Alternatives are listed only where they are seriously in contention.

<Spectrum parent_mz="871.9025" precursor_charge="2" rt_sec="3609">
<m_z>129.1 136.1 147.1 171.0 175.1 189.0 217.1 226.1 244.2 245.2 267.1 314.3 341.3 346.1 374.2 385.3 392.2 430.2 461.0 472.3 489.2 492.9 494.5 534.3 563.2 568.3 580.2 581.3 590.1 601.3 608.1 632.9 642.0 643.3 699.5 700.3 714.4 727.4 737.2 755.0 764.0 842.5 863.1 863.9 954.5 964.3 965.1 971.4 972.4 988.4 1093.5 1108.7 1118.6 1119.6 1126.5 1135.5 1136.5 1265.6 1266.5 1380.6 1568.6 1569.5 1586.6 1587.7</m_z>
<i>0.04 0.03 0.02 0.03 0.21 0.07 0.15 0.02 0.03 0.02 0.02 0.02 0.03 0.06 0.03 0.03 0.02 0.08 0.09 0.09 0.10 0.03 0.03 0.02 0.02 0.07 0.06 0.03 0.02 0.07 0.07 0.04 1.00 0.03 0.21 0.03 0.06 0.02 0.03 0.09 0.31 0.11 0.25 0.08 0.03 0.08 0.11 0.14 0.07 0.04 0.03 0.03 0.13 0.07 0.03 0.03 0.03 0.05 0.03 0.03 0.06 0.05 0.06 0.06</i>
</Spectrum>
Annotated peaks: 175.1 -> y1 +R | 489.2 -> y4 +SAR | 430.2 -> y7(2+) +QLE | 988.4 -> y8 +E | 1135.5 -> y9 +F | 568.3 -> y9(2+) | 642.0 -> y10(2+) +F | 699.5 -> y11(2+) +D | 764.0 -> y12(2+) +E | 217.1 -> b2 +SE | 346.1 -> b3 +E | 461.0 -> b4 +D | 608.1 -> b5 +F | 1568.6 -> b13 | 472.3 -> y4-NH3 | 601.3 -> y5-NH3 | 714.4 -> y6-NH3 | 842.5 -> y7-NH3 | 971.4 -> y8-NH3 | 1118.6 -> y9-NH3 | 1265.6 -> y10-NH3 | 1380.6 -> y11-NH3 | 755.0 -> y12-H2O(2+) | 590.1 -> b5-H2O | 737.2 -> b6-H2O | 189.0 -> a2 | 580.2 -> a5 | 863.1 -> p-H2O(2+) | 972.4 -> y8-NH3 isotope | 1119.6 -> y9-NH3 isotope | 1266.5 -> y10-NH3 isotope | 1569.5 -> b13 isotope
Top candidate: SEEDFFEQLESARR (99%)
Modified residues: none
Calculated mass: 1741.7907 Da
Precursor error: -0.2 ppm
Intensity explained: 77%
Bond coverage: 8 of 13
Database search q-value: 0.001
Neutral mass: 1741.790 Da
Stretches of unproven order: S1-E2, Q8-E10, S11-R13

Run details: This one is from Xenopus laevis. Recorded for this sample: material: egg extract; extract: biotinylated H3.3 N-terminal tail peptide pull-down, streptavidin beads. Protease for the digest: trypsin. Measured on Orbitrap Fusion (HCD). Fragments were measured at unit resolution, so match them within 0.5 m/z.